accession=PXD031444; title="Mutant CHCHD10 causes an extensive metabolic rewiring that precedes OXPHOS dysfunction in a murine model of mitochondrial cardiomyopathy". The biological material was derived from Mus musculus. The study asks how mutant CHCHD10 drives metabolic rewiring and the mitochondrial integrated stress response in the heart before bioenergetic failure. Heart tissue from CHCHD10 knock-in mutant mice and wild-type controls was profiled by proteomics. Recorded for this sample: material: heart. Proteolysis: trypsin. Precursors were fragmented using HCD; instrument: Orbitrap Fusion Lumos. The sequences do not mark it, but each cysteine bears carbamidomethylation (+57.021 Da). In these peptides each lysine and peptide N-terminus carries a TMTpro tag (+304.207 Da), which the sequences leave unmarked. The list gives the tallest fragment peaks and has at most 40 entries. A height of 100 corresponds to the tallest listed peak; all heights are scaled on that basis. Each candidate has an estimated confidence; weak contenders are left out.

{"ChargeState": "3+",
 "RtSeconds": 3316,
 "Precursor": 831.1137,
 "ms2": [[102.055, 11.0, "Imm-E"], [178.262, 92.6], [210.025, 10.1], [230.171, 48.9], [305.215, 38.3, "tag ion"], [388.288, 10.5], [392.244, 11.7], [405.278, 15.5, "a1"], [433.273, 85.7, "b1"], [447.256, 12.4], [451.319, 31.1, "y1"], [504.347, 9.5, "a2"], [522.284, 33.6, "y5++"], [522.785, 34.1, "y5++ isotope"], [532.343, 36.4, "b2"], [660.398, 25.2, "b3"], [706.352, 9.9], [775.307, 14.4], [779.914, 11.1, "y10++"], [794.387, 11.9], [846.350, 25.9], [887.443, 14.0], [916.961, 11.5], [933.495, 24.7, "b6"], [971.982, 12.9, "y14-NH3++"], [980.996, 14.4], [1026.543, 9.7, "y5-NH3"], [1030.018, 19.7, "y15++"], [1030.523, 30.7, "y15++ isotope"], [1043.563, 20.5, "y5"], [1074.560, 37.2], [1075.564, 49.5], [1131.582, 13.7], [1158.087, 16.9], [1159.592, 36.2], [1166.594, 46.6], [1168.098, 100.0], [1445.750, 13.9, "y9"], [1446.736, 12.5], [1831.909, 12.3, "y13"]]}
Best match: QVQGSEISSIDEFCRK (90%)
Modifications: only the fixed ones
Chemical formula: C94[13C]14H177N25[15N]4O35S
Calculated monoisotopic mass: 2490.3034 Da
From protein: Vacuolar protein sorting-associated protein 28 homolog (Vps28, Q9D1C8)
Protein positions: 83-98
Taxon: Mus musculus